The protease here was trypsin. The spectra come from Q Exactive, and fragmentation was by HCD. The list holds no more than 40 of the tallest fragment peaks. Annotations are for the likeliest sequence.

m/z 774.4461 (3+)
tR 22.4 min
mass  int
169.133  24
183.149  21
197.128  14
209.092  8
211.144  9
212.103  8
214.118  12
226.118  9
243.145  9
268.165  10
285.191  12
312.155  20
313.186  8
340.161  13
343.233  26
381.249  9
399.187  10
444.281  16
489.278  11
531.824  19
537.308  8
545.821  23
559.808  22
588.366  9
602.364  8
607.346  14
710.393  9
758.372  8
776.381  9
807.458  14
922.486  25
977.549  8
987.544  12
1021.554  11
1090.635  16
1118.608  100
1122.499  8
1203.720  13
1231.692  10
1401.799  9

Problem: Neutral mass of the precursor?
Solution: A neutral mass of 2320.316 Da follows from (m/z − 1.00728) × 3.

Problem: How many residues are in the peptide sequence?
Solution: Peptide length = 21 residues.

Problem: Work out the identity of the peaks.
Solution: 169.133 int. PV-CO, 183.149 int. PI-CO, 197.128 int. PV, 211.144 int. PI, 212.103 int. PN, 226.118 b2-NH3, 243.145 b2, 268.165 int. PIG, 312.155 int. PVD, 340.161 int. PNQ, 343.233 y3, 381.249 int. PIGI, 399.187 int. PVDS, 444.281 y4, 489.278 b9++, 537.308 b10-NH3++, 545.821 b10++, 559.808 y10++, 602.364 b11++, 607.346 y5, 710.393 b6, 922.486 y8, 977.549 b9, 1021.554 y9, 1090.635 b10, 1118.608 y10, 1203.720 b11, 1231.692 y11, 1401.799 y13

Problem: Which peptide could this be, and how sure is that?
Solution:
1. NKKPNQPIGIIPVDSIYTPVK, very high, 99%

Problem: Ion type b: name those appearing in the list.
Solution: b2, b6, b9, b10 and b11.